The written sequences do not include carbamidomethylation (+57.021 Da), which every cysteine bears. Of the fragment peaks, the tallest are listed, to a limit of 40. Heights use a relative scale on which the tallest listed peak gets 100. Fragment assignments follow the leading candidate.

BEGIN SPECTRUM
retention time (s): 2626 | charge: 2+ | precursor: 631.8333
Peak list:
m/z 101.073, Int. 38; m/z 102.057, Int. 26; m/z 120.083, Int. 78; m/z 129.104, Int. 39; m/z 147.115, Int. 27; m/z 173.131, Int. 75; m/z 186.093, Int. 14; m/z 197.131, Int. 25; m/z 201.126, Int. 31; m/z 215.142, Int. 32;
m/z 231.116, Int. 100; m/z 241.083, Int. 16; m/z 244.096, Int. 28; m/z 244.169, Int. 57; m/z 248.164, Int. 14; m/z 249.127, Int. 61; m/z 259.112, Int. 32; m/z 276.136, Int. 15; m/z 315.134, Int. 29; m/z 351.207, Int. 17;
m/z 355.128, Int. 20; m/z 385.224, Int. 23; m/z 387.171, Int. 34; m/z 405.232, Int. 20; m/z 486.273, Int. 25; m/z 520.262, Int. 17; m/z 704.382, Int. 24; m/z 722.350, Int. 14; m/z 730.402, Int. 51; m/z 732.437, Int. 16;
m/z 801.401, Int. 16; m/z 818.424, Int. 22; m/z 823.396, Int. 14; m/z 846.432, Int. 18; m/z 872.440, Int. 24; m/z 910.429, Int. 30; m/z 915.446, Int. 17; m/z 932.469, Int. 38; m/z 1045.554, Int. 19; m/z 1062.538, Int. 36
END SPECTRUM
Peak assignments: y3 +MVR at 405.232, y4 +N(deam) at 520.262, y6 +PI at 730.402, y10 at 1062.538, b2 +SL at 201.126, a2 at 173.131
Interpretation: SLGSSTPIN(deam)MVR
Probability correct: 70%
Runners-up: none in contention

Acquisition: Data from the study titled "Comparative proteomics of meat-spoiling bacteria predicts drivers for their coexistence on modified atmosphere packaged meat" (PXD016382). Sample conditions: material: bacterial cells; medium: meat simulation medium; time: exponential growth phase. Cleaved with trypsin. Instrument and fragmentation method: Q Exactive HF-X, HCD.